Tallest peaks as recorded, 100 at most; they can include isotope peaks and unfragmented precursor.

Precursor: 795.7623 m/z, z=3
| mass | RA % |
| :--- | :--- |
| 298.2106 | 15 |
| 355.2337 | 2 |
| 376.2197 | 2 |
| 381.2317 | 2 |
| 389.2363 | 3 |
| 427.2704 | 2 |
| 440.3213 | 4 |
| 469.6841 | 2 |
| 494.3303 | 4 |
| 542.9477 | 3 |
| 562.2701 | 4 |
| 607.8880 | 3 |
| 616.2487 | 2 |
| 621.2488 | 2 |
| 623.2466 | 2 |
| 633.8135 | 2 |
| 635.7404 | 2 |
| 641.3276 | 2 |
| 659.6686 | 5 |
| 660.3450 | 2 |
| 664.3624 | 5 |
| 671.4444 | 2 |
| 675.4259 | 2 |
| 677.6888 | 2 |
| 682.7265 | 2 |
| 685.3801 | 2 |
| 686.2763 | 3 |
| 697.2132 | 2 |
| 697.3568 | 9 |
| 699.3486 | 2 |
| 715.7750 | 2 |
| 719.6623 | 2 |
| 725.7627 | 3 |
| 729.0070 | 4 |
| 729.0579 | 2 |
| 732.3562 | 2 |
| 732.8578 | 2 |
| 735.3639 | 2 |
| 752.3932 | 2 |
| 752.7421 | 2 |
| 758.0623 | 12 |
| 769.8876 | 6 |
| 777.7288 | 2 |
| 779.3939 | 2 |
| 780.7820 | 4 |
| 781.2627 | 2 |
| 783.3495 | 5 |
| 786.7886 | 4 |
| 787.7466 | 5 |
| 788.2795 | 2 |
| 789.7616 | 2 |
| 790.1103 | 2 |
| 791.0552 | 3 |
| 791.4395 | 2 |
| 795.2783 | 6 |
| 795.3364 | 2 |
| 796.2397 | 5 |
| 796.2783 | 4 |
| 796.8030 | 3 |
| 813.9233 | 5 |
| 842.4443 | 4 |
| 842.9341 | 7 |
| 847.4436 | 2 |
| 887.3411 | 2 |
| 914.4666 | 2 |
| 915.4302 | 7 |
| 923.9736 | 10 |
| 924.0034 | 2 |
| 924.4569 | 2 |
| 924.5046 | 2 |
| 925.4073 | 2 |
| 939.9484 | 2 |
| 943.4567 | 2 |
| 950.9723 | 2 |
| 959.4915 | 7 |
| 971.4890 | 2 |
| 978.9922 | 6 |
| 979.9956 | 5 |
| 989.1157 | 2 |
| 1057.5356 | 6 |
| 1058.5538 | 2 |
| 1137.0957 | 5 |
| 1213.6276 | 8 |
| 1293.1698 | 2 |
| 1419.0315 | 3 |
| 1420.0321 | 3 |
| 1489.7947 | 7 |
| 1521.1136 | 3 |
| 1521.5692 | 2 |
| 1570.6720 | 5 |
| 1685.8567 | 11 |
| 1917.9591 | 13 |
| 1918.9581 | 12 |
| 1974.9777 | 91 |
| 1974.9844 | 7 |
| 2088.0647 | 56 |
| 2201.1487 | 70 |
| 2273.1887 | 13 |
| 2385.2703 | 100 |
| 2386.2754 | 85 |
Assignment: LALLGAYGHYLRPYVGEHLDK
Est. probability: 99%
Molecular formula: C112H169N29O29
Precursor mass error: +0.4 ppm
Bond coverage: 11 of 20
Order taken from the database: L1-A2, Y10-L11, P13-G16, E17-K21
What each peak is: y(5) = 641.33, y(9) = 1057.54, y(10) = 1213.63, y(12) = 1489.79, y(13)^2 = 813.92, y(14)^2 = 842.44, y(15)^2 = 923.97, y(16) = 1917.96, y(16)^2 = 959.49, y(17) = 1974.98, y(18) = 2088.06, y(19) = 2201.15, b(3) = 298.21, y(7)-18 = 779.39, y(8)-17 = 943.46, y(16)-17^2 = 950.97, y(17)-18^2 = 978.99, precursor-18^3 = 789.76, precursor = 2385.27, int. ALLG = 355.23, y(16) isotope = 1918.96, precursor isotope = 2386.28

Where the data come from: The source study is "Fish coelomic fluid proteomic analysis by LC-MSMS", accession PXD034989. Digestion protease: trypsin. Acquisition instrument: timsTOF Pro.